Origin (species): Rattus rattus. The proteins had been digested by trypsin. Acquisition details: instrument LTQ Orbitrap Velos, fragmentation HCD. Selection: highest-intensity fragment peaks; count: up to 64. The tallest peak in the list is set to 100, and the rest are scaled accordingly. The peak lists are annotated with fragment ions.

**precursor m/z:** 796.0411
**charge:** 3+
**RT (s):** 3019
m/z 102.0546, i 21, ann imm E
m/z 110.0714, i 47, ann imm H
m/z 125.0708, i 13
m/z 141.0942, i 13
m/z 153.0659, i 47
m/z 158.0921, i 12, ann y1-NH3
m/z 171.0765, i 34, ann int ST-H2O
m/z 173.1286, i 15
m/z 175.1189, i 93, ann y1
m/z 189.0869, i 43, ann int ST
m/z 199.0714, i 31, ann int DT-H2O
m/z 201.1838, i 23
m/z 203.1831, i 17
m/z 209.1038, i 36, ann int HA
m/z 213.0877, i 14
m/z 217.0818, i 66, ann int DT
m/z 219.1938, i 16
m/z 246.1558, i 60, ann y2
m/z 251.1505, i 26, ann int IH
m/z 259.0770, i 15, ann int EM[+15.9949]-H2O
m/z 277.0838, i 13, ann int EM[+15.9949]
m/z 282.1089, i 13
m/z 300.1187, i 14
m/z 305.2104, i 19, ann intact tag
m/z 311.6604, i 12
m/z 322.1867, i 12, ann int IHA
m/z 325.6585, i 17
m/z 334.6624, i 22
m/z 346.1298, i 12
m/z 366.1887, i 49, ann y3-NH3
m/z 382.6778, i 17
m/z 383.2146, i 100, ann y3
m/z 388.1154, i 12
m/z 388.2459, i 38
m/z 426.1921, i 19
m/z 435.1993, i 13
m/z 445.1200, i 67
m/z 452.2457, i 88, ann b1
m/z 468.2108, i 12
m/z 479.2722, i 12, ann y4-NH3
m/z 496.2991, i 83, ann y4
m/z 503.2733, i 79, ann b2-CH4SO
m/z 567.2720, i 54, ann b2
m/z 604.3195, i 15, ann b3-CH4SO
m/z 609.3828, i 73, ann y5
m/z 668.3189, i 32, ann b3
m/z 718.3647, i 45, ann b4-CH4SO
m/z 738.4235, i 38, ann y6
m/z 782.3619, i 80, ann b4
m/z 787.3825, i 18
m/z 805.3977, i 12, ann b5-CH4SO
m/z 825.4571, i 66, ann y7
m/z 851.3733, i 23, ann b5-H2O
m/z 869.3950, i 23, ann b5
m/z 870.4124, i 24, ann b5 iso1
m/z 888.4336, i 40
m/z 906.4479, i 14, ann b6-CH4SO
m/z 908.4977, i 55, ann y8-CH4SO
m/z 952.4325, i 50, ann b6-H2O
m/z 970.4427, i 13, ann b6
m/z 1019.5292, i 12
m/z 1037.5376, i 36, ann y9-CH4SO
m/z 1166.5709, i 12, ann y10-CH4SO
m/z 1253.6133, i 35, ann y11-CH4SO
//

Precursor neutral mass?
Computed: 2385.101 Da. Method: (m/z − 1.00728) × 3.

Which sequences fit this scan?
* [+304.2054]-M[+15.9949]DTNSTVSEEM[+15.9949]SEIIHAR (confidence 0.99)

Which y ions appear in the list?
y1, y2, y3, y4, y5, y6 and y7.

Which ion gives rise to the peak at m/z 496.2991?
The m/z 496.2991 peak is y4, meaning the last 4 residues (IHAR), charge 1+.

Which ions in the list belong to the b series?
b1, b2, b3, b4, b5 and b6.